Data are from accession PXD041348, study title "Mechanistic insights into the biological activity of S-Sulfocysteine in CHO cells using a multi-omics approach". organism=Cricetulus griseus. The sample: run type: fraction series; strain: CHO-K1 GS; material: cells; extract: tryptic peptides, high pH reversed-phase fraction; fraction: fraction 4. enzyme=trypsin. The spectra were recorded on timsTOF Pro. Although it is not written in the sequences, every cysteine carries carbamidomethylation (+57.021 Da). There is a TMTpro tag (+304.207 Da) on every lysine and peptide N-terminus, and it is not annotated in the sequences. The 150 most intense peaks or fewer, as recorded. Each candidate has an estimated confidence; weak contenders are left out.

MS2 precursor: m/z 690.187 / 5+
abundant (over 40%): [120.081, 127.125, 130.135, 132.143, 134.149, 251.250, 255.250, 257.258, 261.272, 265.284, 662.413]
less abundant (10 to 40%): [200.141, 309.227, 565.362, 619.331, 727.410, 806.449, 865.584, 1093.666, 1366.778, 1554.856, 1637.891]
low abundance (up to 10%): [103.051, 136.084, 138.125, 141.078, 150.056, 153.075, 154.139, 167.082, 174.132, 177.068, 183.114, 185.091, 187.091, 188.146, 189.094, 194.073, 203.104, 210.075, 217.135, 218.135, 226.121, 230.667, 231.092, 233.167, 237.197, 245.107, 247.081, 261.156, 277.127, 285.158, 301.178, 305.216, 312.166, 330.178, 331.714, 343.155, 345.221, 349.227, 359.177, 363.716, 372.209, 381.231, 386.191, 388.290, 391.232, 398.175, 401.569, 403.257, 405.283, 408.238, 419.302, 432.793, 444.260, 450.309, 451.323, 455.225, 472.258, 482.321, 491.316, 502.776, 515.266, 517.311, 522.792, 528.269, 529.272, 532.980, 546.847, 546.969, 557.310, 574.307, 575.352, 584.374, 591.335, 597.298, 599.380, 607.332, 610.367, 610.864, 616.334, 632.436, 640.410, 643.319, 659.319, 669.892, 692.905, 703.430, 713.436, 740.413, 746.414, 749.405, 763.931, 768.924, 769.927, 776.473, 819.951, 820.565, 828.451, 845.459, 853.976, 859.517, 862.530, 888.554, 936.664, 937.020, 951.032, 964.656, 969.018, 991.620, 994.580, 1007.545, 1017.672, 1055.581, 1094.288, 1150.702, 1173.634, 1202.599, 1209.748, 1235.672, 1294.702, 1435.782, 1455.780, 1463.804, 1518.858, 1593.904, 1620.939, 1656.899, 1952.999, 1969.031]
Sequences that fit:
* QKVEGSESTTPFNLFIGNLNPNK	confident
Chemical formula: C136[13C]21H251N33[15N]6O46
Calculated monoisotopic mass: 3445.9027 Da
Residues whose order the peaks leave open: Q1-K2, S6-E7, P11-N13, L14-L19
Annotated peaks: immonium F at 120.081 | reporter ion at 127.125 | reporter ion at 130.135 | reporter ion at 132.143 | reporter ion at 134.149 | int IGN at 285.158 | cleaved tag at 305.216 | y3++ at 331.714 | a1 at 405.283 | y1 at 451.323 | int PFNL at 472.258 | y2 at 565.362 | b6-H2O++ at 610.367 | b6-NH3++ at 610.864 | y3 at 662.413 | b8++ at 727.410 | b9-H2O++ at 768.924 | y4 at 776.473 | b10-NH3++ at 819.951 | b10++ at 828.451 | b2 at 865.584 | a3 at 936.664 | b3 at 964.656 | b13++ at 1007.545 | b14-NH3++ at 1055.581 | b4 at 1093.666 | b5 at 1150.702 | b7 at 1366.778 | b8-H2O at 1435.782 | b9 at 1554.856 | b10-H2O at 1637.891